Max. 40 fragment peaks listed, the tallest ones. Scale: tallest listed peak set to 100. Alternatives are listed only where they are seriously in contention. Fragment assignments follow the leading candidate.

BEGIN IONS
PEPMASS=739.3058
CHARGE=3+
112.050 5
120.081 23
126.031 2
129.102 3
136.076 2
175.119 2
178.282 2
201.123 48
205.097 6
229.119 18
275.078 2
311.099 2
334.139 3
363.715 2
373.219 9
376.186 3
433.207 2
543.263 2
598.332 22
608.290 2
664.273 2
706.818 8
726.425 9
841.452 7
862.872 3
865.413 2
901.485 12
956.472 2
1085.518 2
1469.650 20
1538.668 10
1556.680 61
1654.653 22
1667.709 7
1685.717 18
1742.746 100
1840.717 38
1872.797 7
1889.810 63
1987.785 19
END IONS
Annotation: 175.119 y1 +R, 373.219 y3 +PT, 598.332 y5 +PQ, 726.425 y6 +K, 363.715 y6^2, 841.452 y7 +D, 956.472 y8 +D, 1085.518 y9 +E, 543.263 y9^2, 1654.653 y14, 1840.717 y16 +GE, 1987.785 y17 +F, 229.119 b2 +DL, 376.186 b3 +F, 433.207 b4 +G, 706.818 y12-H3PO4^2, 1469.650 y13-H3PO4, 1556.680 y14-H3PO4, 1685.717 y15-H3PO4, 1742.746 y16-H3PO4, 1889.810 y17-H3PO4, 201.123 a2, 205.097 int FG, 334.139 int FGE, 120.081 imm. F
Best hit: DLFGESGS[Phospho]EEEDDKPQPTR
Probability: 98%
Modifications: phosphorylation on S8
Formula: C88H135N24O41P
Monoisotopic mass: 2214.8954 Da
Mass error: +0.1 ppm
Share of listed intensity explained: 89%
Bonds covered: 11 of 18
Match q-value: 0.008
Protein's organism: Exaiptasia diaphana
Measured neutral mass: 2214.896 Da

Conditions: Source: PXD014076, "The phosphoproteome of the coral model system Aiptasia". Source organism: Exaiptasia diaphana. The sample: material: whole anemones; extract: TiO2 phosphopeptide enrichment after high pH fractionation. Cleaved with trypsin. Multiply charged fragments may be listed at their singly charged m/z, since the data were charge-deconvoluted.